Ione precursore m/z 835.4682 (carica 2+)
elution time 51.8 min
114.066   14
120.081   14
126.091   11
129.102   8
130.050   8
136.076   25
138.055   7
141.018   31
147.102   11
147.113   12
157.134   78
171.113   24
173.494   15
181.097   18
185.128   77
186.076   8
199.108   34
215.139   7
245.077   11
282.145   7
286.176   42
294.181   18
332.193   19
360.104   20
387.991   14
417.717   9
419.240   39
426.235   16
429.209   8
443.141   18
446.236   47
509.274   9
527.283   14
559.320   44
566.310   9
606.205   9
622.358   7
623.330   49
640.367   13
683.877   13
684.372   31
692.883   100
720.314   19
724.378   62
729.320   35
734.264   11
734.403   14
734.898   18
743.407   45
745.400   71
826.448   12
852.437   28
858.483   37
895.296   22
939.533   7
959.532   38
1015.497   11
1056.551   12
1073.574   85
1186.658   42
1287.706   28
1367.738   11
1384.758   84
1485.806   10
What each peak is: 147.113 y1 +K; 332.193 y3 +GQ; 446.236 y4 +N; 559.320 y5 +I; 745.400 y6 +W; 858.483 y7 +L; 959.532 y8 +T; 1073.574 y9 +N; 1186.658 y10 +L; 1287.706 y11 +T; 1384.758 y12 +P; 692.883 y12^2+; 1485.806 y13 +T; 743.407 y13^2+; 185.128 b2 +AI; 286.176 b3 +T; 129.102 y1-H2O; 429.209 y4-NH3; 1056.551 y9-NH3; 1367.738 y12-NH3; 683.877 y12-H2O^2+; 684.372 y12-NH3^2+; 734.403 y13-H2O^2+; 734.898 y13-NH3^2+; 157.134 a2; 171.113 int(TP-CO); 181.097 int(TP-H2O); 199.108 int(TP); 215.139 int(IT); 426.235 int(PTLN); 527.283 int(PTLNT); 640.367 int(PTLNTL)
Shortlist:
1. AITPTLNTLWINGQK [high]
Elemental formula: C76H124N20O22
Bonds covered: 12 of 14
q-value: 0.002

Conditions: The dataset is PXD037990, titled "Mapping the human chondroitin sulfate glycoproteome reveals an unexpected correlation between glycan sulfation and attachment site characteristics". Two-step strong anion exchange enrichment of proteoglycans and tryptic glycopeptides from urine, chondroitinase ABC (30 s or 3 h) or heparinase II/III digestion; nano-LC C18 on Orbitrap Fusion, positive mode, multi-energy HCD MS/MS. Recorded for this sample: organism: Homo sapiens; material: urine; clinical group: healthy; extract: strong anion exchange enriched chondroitin sulfate glycopeptides. The proteins had been digested by trypsin. Acquisition: HCD on Orbitrap Fusion.